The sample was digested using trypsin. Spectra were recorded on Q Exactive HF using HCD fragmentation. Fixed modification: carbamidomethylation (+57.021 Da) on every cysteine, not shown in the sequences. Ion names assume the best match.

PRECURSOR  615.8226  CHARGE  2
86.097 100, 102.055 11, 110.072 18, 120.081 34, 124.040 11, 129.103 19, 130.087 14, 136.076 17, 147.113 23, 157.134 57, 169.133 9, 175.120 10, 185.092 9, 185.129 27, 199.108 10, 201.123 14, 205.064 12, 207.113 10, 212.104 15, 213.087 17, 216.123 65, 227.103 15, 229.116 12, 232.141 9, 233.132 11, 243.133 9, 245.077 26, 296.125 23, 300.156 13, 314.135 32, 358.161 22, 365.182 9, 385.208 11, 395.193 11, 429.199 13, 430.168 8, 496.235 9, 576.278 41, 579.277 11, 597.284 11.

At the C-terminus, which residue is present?
K, lysine.

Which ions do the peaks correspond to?
| m/z | ion |
|---|---|
| 86.097 | immonium L/I |
| 102.055 | immonium E |
| 129.103 | y1-H2O |
| 130.087 | y1-NH3 |
| 147.113 | y1 |
| 157.134 | a2 |
| 185.129 | b2 |
| 300.156 | b3 |
| 358.161 | LDE internal |
| 365.182 | y2 |
| 429.199 | b4 |
| 576.278 | y4 |

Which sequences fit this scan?
ALDELIPNW[Dioxidation]K
Certainty: probable

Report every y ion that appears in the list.
y1, y2 and y4.